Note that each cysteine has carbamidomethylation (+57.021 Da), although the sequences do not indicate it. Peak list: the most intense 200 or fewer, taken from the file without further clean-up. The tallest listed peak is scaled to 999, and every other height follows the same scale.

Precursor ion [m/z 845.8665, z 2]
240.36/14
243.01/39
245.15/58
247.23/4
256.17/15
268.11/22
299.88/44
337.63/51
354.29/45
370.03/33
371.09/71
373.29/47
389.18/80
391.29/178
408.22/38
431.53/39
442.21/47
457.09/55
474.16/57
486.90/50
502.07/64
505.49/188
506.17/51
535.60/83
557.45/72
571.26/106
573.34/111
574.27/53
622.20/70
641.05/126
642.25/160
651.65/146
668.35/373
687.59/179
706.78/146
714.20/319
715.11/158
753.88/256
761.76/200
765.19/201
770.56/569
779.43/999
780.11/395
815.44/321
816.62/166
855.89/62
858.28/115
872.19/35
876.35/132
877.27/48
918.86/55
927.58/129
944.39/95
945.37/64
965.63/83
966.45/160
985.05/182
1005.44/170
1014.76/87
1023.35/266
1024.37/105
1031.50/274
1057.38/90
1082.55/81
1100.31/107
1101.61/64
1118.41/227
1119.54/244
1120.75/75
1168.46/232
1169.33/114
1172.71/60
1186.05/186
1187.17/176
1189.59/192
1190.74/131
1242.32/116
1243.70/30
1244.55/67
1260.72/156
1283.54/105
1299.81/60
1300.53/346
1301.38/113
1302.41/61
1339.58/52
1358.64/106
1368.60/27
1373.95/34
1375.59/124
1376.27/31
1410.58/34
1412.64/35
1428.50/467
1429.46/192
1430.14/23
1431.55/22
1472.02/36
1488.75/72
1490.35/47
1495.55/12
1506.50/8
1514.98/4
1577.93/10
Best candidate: LAMDAASSEFYNKED
Estimated confidence: 99%
Elemental formula: C72H107N17O28S
Calculated monoisotopic mass: 1689.7192 Da
Precursor error: -0.5 ppm
Intensity explained: 58%
Cleavages seen: 13 of 14
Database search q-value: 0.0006
From protein: Enolase (eno, P37869)
Protein positions: 239-253
Taxon: Bacillus subtilis
Precursor neutral mass: 1689.718 Da
Cleavage: one end was not made by the enzyme
Identified fragments: y3 = 391.29, y4 = 505.49, y5 = 668.35, y6 = 815.44, y7 = 944.39, y8 = 1031.50, y9 = 1118.41, y10 = 1189.59, y11 = 1260.72, y12 = 1375.59, y13^2 = 753.88, b6 = 573.34, b9 = 876.35, b10 = 1023.35, b12 = 1300.53, b13 = 1428.50, b14^2 = 779.43, y2-H2O = 245.15, y3-H2O = 373.29, y9-NH3 = 1101.61, y11-NH3 = 1243.70, y12-NH3 = 1358.64, y13-H2O = 1488.75, b7-H2O = 642.25, b9-H2O = 858.28, b10-H2O = 1005.44, b11-H2O = 1168.46, b12-NH3 = 1283.54, b13-H2O = 1410.58, b14-H2O^2 = 770.56, a5 = 474.16, b6 13C = 574.27, y6 13C = 816.62, b9 13C = 877.27, y7 13C = 945.37, b10 13C = 1024.37, b11-H2O 13C = 1169.33, y10 13C = 1190.74, b12 13C = 1301.38, b13 13C = 1429.46

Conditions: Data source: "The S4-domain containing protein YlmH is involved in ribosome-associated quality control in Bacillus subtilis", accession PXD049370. Organism(s): Bacillus subtilis subsp. subtilis str. 168. FLAG-tagged protein pulled down with anti-FLAG M2 beads from LB-grown cells, SDS-PAGE, in-gel trypsin digestion, C18 cleanup; Easy-nLC 1200, 50 cm C18 column, 60 min gradient, Q Exactive Plus, HCD, label-free. Sample conditions: strain: 168; material: cells; medium: LB; extract: anti-FLAG affinity pull-down, in-gel tryptic digest. Enzyme: trypsin. Analysis was carried out on Q Exactive Plus. Fragments were measured at unit resolution, so match them within 0.5 m/z.